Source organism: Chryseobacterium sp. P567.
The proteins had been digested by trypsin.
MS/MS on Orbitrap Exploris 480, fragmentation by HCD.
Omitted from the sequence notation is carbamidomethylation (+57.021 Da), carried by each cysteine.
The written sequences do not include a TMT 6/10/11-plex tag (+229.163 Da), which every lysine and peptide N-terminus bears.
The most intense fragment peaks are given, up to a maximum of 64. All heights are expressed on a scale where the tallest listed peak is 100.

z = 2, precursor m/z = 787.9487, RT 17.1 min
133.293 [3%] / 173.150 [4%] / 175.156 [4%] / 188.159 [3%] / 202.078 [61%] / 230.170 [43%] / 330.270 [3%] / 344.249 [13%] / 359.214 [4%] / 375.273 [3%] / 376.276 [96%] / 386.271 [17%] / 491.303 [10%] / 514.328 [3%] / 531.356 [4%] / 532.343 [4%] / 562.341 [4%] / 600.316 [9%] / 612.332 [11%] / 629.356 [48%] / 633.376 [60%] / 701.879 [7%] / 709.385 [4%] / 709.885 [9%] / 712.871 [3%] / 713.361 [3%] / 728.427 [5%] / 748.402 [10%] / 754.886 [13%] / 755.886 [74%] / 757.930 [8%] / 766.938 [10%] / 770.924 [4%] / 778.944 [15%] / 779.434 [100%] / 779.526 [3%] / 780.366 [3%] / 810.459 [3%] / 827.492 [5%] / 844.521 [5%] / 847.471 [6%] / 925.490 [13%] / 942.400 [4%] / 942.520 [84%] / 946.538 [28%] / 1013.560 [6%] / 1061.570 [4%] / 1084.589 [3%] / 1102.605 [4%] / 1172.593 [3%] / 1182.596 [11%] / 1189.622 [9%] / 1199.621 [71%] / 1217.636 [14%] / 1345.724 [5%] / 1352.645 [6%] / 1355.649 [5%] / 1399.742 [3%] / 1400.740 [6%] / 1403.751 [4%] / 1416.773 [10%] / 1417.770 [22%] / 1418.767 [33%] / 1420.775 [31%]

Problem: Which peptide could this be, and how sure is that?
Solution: RQDVVDAADK (very strong)

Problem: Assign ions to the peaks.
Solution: 779.434 prec-17^2+, 376.276 y1, 942.520 b6, 1199.621 b9, 633.376 y4, 629.356 b3, 230.170 tag ion, 946.538 y7, 386.271 b1, 778.944 prec-18^2+, 925.490 b6-17, 1182.596 b9-17, 612.332 b3-17, 491.303 y2, 748.402 y5, 600.316 b9^2+, 1189.622 y9, 1013.560 b7, 847.471 y6, 728.427 b4, 827.492 b5, 562.341 y3, 1061.570 y8, 1084.589 b8, 810.459 b5-17, 1172.593 y9-17, 514.328 b2

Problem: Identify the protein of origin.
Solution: Aconitate hydratase A (AOB46_09485, A0A0N0ZYA3, Chryseobacterium indologenes), residues 280 to 289; it is shared, with other genes numbering 2.

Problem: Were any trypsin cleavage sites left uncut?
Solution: 1, on the C-terminal side of R1.

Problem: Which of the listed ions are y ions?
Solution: y1, y2, y3, y4, y5, y6, y7, y8 and y9.

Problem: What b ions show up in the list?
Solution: b1, b2, b3, b4, b5, b6, b7, b8 and b9.